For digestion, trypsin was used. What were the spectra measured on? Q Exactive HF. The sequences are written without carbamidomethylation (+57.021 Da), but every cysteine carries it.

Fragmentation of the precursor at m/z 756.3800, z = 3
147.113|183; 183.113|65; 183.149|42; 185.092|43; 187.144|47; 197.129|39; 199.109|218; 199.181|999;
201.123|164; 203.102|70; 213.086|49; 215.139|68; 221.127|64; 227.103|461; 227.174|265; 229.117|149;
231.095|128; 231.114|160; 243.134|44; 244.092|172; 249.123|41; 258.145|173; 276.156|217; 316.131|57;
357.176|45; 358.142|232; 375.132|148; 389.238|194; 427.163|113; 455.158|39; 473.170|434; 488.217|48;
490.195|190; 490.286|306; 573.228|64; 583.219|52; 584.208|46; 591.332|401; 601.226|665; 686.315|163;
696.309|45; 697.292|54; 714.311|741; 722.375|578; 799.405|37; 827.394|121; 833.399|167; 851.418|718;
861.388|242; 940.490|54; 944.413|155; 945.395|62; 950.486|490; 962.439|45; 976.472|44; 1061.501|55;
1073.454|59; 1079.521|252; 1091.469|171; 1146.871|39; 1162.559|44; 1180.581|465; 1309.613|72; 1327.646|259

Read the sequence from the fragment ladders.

At charge 3+, a precursor m/z of 756.3800 gives a neutral mass of 2266.118 Da.

y series from the C-terminal end, starting value H2O + H+ (19.018):
y1 147.113: +128.095 = K
y2 276.156: +129.043 = E
y3 389.238: +113.082 = L/I
y4 490.286: +101.048 = T
y5 591.332: +101.046 = T
y6 722.375: +131.043 = M
y7 851.418: +129.043 = E
y8 950.486: +99.068 = V
y9 1079.521: +129.035 = E
y10 1180.581: +101.060 = T
y11 1327.646: +147.065 = F
Step from the last y ion to MH+: 939.48 = a gap, not read here

b ladder from the N-terminus, baseline proton = 1.007:
b2 227.174: +226.167 = a mass that would fit L/I + L/I
b? 827.394: +600.220 = a gap, not read here
b? 940.490: +113.096 = L/I

Together the steps give [gap 226.167][gap 600.220]LFTEVEMTTLEK, with each open stretch written as its mass. L = Leu or Ile.

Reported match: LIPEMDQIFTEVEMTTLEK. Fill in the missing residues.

226.167 = LI (calculated 226.168)
600.220 = PEMDQ (calculated 600.221)
Peptide mass: 2266.111 Da (calculated).

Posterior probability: 99%
Fragment matches: 147.113 y1+ | 185.092 internal-TT-H2O | 187.144 internal-TL-CO | 197.129 internal-TL-H2O | 199.109 internal-PE-CO | 199.181 a2+ | 201.123 internal-EV-CO | 203.102 internal-TT | 213.086 internal-TE-H2O | 215.139 internal-TL | 221.127 internal-FT-CO | 227.103 internal-PE | 227.174 b2+ | 229.117 internal-EV | 231.095 internal-TE | 231.114 internal-FT-H2O | 243.134 internal-LE | 244.092 internal-DQ | 249.123 internal-FT | 258.145 y2-H2O+ | 276.156 y2+ | 357.176 internal-DQI | 358.142 internal-PEM | 375.132 internal-MDQ | 389.238 y3+ | 473.170 internal-PEMD | 488.217 internal-MDQI | 490.286 y4+ | 591.332 y5+ | 601.226 internal-PEMDQ | 714.311 internal-PEMDQI | 722.375 y6+ | 799.405 a7+ | 827.394 b7+ | 833.399 y7-H2O+ | 851.418 y7+ | 940.490 b8+ | 950.486 y8+ | 1079.521 y9+ | 1162.559 y10-H2O+ | 1180.581 y10+ | 1327.646 y11+